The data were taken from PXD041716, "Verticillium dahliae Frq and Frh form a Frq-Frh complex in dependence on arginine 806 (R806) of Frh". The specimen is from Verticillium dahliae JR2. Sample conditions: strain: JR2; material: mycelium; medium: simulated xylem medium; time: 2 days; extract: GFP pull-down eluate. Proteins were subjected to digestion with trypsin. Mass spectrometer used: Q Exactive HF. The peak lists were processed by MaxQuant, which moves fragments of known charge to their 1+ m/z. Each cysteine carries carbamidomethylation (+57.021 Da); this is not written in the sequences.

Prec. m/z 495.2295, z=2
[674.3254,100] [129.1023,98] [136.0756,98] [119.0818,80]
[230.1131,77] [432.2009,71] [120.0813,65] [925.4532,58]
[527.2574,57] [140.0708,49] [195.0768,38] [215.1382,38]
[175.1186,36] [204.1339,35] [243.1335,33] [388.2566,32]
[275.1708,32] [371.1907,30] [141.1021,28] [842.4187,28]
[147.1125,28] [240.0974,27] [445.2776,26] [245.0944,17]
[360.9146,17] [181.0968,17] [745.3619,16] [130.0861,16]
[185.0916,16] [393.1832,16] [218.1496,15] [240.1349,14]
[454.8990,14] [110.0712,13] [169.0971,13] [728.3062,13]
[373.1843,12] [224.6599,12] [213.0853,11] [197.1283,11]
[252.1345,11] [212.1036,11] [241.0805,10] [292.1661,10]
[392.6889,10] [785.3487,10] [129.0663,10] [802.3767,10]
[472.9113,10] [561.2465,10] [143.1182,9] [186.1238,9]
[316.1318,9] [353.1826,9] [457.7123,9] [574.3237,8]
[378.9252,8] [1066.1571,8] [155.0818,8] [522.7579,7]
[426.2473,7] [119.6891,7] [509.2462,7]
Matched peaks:
* 175.1186 = y1 +R
* 432.2009 = y3 +PC
* 561.2465 = y4 +E
* 674.3254 = y5 +L
* 745.3619 = y6 +A
* 373.1843 = y6^2
* 842.4187 = y7 +P
* 245.0944 = b2 +M(+15.99)P
* 316.1318 = b3 +A
* 181.0968 = b2-CH4SO
* 252.1345 = b3-CH4SO
Best match: M(+15.99)PALEPCR (0.99)
Modifications: oxidation on M1
Molecular formula: C40H68N12O13S2
Monoisotopic mass: 988.4470 Da
Matched intensity: 20%
Cleavages seen: 6 of 7
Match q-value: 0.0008
Observed mass: 988.444 Da
Order not fixed by the main ion series: P6-C7